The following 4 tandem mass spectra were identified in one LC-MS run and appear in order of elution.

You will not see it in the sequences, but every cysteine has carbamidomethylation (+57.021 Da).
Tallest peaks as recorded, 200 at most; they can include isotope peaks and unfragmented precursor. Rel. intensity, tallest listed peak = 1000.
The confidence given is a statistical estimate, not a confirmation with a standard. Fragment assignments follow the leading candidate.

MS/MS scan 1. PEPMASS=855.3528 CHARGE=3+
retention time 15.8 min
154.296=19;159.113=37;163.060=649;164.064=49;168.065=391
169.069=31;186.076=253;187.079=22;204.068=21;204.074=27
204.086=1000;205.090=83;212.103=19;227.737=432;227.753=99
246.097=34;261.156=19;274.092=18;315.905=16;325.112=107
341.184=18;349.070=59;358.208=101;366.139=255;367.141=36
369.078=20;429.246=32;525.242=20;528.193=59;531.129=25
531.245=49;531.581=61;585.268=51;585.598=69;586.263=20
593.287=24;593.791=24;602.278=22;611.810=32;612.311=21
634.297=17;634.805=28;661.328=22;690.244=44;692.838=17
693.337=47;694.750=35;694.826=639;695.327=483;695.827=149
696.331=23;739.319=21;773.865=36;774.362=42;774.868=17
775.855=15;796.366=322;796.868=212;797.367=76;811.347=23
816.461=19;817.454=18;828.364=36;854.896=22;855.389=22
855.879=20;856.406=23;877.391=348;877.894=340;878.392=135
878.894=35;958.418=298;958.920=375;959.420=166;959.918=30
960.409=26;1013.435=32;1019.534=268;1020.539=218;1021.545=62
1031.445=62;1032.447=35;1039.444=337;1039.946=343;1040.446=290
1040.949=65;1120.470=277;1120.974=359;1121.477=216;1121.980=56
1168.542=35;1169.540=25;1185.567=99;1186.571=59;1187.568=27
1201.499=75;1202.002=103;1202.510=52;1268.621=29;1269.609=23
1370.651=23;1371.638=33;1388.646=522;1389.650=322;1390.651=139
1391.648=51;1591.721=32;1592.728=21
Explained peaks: [(261.16, "y2+ +NK"), (358.21, "y3+ +P"), (429.25, "y4+ +A"), (661.33, "y6+ +MT"), (525.24, "b5+"), (828.36, "b8+ +MTA"), (1039.44, "b10+ +PN"), (341.18, "y3-NH3+"), (739.32, "b7-H2O+"), (811.35, "b8-NH3+"), (159.11, "a2+"), (168.07, "oxonium HexNAc-2H2O"), (186.08, "oxonium HexNAc-H2O"), (204.09, "oxonium HexNAc"), (366.14, "oxonium HexHexNAc"), (528.19, "oxonium Hex2HexNAc"), (531.25, "Y2+++"), (585.27, "Y3+++"), (593.29, "Y0++"), (694.83, "Y1++"), (796.37, "Y2++"), (877.39, "Y3++"), (958.42, "Y4++"), (1185.57, "Y0+"), (1388.65, "Y1+"), (1591.72, "Y2+"), (212.10, "internal PN"), (169.07, "oxonium HexNAc-2H2O isotope"), (187.08, "oxonium HexNAc-H2O isotope"), (205.09, "oxonium HexNAc isotope"), (367.14, "oxonium HexHexNAc isotope"), (531.58, "Y2+++ isotope"), (585.60, "Y3+++ isotope"), (593.79, "Y0++ isotope"), (695.33, "Y1++ isotope"), (695.83, "Y1++ 2nd isotope"), (696.33, "Y1++ 3rd isotope"), (796.87, "Y2++ isotope"), (797.37, "Y2++ 2nd isotope"), (877.89, "Y3++ isotope"), (878.39, "Y3++ 2nd isotope"), (878.89, "Y3++ 3rd isotope"), (958.92, "Y4++ isotope"), (959.42, "Y4++ 2nd isotope"), (959.92, "Y4++ 3rd isotope"), (1040.45, "b10+ isotope"), (1186.57, "Y0+ isotope"), (1187.57, "Y0+ 2nd isotope"), (1389.65, "Y1+ isotope"), (1390.65, "Y1+ 2nd isotope"), (1391.65, "Y1+ 3rd isotope"), (1592.73, "Y2+ isotope")]
Leading candidate: SVSHN[Glycan:HexNAc2Hex6]MTAPNK
Posterior probability: 0.90
PTMs: an N-glycan of composition HexNAc2Hex6 on N5 | Share of listed intensity explained: 65% | Order taken from the database: S1-N5, M6-T7

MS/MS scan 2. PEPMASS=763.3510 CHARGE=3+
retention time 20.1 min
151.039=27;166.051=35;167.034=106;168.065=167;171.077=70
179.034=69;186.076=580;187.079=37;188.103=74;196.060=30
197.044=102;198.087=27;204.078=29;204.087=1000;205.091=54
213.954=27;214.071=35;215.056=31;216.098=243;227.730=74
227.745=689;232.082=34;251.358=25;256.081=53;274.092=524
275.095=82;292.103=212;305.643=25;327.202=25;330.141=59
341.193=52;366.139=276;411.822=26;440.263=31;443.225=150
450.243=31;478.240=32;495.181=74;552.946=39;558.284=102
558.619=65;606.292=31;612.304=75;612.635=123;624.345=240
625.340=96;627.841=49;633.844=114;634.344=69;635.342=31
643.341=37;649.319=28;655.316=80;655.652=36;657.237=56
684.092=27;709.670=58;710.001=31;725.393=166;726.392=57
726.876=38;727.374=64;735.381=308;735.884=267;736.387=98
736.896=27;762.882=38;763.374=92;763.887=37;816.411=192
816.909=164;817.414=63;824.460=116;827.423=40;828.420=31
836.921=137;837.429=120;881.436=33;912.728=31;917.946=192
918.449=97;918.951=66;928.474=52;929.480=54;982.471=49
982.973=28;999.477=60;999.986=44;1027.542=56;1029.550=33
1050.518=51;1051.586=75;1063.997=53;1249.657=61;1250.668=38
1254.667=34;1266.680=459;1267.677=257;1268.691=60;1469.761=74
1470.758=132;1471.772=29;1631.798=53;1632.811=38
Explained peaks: [(341.19, "y3+ +GHK"), (440.26, "y4+ +V"), (624.35, "y6+ +PS"), (725.39, "y7+ +T"), (824.46, "y8+ +V"), (1051.59, "y10+ +NL"), (216.10, "b2+ +NT"), (330.14, "b3+ +N"), (443.23, "b4+ +L"), (643.34, "b6+ +VT"), (827.42, "b8+ +PS"), (198.09, "b2-H2O+"), (188.10, "a2+"), (168.07, "oxonium HexNAc-2H2O"), (186.08, "oxonium HexNAc-H2O"), (204.09, "oxonium HexNAc"), (274.09, "oxonium NeuAc-H2O"), (292.10, "oxonium NeuAc"), (366.14, "oxonium HexHexNAc"), (633.84, "Y0++"), (657.24, "oxonium HexHexNAcNeuAc"), (735.38, "Y1++"), (1266.68, "Y0+"), (1469.76, "Y1+"), (327.20, "internal NLV"), (478.24, "internal PSVGH"), (187.08, "oxonium HexNAc-H2O isotope"), (205.09, "oxonium HexNAc isotope"), (275.10, "oxonium NeuAc-H2O isotope"), (634.34, "Y0++ isotope"), (726.39, "y7+ isotope"), (735.88, "Y1++ isotope"), (736.39, "Y1++ 2nd isotope"), (828.42, "b8+ isotope"), (1267.68, "Y0+ isotope"), (1268.69, "Y0+ 2nd isotope"), (1470.76, "Y1+ isotope"), (1471.77, "Y1+ 2nd isotope")]
Leading candidate: NTNLVTPSVGHK and O-linked sugar of composition HexNAc2Hex2NeuAc1 (+1021.360 Da), position not fixed by the fragments
Posterior probability: 0.90

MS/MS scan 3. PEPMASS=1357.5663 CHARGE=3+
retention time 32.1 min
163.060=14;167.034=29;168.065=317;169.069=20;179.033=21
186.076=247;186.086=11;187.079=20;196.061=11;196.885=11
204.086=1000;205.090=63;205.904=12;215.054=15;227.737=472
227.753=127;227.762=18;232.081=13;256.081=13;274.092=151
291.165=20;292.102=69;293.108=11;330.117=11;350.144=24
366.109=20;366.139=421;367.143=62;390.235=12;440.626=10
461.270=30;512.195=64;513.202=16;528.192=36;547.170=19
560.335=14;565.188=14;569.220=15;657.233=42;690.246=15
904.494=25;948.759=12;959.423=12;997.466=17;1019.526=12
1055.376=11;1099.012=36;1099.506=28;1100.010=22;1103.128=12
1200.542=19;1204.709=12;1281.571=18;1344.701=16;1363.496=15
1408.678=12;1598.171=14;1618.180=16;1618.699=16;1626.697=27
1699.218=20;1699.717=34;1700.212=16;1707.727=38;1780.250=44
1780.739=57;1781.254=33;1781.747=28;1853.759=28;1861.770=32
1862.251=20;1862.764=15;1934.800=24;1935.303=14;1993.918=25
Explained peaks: [(291.17, "y3+ +SGK"), (390.24, "y4+ +V"), (461.27, "y5+ +A"), (560.34, "y6+ +V"), (904.49, "y9+ +ACL"), (1019.53, "y10+ +D"), (168.07, "oxonium HexNAc-2H2O"), (186.08, "oxonium HexNAc-H2O"), (204.09, "oxonium HexNAc"), (366.14, "oxonium HexHexNAc"), (512.20, "oxonium HexHexNAcFuc"), (528.19, "oxonium Hex2HexNAc"), (997.47, "Y0++"), (1099.01, "Y1++"), (1200.54, "Y2++"), (1281.57, "Y3++"), (1993.92, "Y0+"), (169.07, "oxonium HexNAc-2H2O isotope"), (187.08, "oxonium HexNAc-H2O isotope"), (205.09, "oxonium HexNAc isotope"), (367.14, "oxonium HexHexNAc isotope"), (513.20, "oxonium HexHexNAcFuc isotope"), (1099.51, "Y1++ isotope"), (1100.01, "Y1++ 2nd isotope")]
Leading candidate: TNSTCSPNLDACLVAVSGK, glycosylated (about 2077 Da of glycan, composition uncertain)
Posterior probability: 0.90

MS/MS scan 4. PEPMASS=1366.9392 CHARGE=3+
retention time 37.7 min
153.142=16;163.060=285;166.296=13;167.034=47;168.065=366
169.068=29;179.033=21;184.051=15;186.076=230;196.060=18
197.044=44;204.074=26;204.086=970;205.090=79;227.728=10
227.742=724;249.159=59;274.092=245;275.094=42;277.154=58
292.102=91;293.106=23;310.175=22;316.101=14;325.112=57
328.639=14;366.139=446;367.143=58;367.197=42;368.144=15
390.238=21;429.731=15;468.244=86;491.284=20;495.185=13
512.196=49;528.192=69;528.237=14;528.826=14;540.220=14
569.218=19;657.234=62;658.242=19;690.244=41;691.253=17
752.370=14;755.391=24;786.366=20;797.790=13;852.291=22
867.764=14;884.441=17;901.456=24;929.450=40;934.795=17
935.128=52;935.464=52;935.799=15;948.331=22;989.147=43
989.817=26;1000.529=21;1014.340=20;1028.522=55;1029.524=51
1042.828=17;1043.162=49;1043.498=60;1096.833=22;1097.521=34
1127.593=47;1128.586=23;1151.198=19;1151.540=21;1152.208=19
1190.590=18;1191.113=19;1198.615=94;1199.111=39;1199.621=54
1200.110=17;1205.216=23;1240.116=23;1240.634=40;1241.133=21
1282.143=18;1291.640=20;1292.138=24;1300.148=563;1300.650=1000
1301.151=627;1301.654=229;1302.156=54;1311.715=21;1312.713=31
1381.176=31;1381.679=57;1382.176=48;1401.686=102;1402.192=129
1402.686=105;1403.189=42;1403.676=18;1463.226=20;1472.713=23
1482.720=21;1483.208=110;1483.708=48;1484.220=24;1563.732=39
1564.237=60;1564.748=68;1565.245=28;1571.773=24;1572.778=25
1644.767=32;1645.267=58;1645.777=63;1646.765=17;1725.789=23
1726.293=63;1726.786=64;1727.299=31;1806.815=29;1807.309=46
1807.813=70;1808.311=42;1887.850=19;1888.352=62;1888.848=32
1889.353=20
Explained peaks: [(310.18, "y2+ +YK"), (367.20, "y3+ +G"), (468.24, "y4+ +T"), (755.39, "y7+ +STV"), (884.44, "y8+ +E"), (277.15, "b2+ +YI"), (390.24, "b3+ +I"), (491.28, "b4+ +T"), (929.45, "b7+ +WDH"), (1028.52, "b8+ +V"), (1127.59, "b9+ +V"), (1198.62, "b10+ +A"), (1311.72, "b11+ +L"), (249.16, "a2+"), (901.46, "a7+"), (1000.53, "a8+"), (168.07, "oxonium HexNAc-2H2O"), (186.08, "oxonium HexNAc-H2O"), (204.09, "oxonium HexNAc"), (366.14, "oxonium HexHexNAc"), (528.19, "oxonium Hex2HexNAc"), (934.80, "Y2+++"), (1042.83, "Y4+++"), (1300.15, "Y1++"), (1401.69, "Y2++"), (1482.72, "Y3++"), (1563.73, "Y4++"), (1644.77, "Y5++"), (540.22, "internal TWDH"), (169.07, "oxonium HexNAc-2H2O isotope"), (205.09, "oxonium HexNAc isotope"), (367.14, "oxonium HexHexNAc isotope"), (368.14, "oxonium HexHexNAc 2nd isotope"), (935.13, "Y2+++ isotope"), (935.46, "Y2+++ 2nd isotope"), (935.80, "Y2+++ 3rd isotope"), (1029.52, "b8+ isotope"), (1043.16, "Y4+++ isotope"), (1043.50, "Y4+++ 2nd isotope"), (1199.62, "b10+ isotope"), (1300.65, "Y1++ isotope"), (1301.15, "Y1++ 2nd isotope"), (1301.65, "Y1++ 3rd isotope"), (1312.71, "b11+ isotope"), (1402.19, "Y2++ isotope"), (1402.69, "Y2++ 2nd isotope"), (1403.19, "Y2++ 3rd isotope"), (1564.24, "Y4++ isotope"), (1564.75, "Y4++ 2nd isotope"), (1565.25, "Y4++ 3rd isotope"), (1645.27, "Y5++ isotope"), (1645.78, "Y5++ 2nd isotope")]
Leading candidate: YIITWDHVVALSNESTVTGYK carrying about 1703 Da of N-glycan of unsettled composition
Posterior probability: 0.90

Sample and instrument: Protease for the digest: trypsin. Peptide fragmentation: HCD.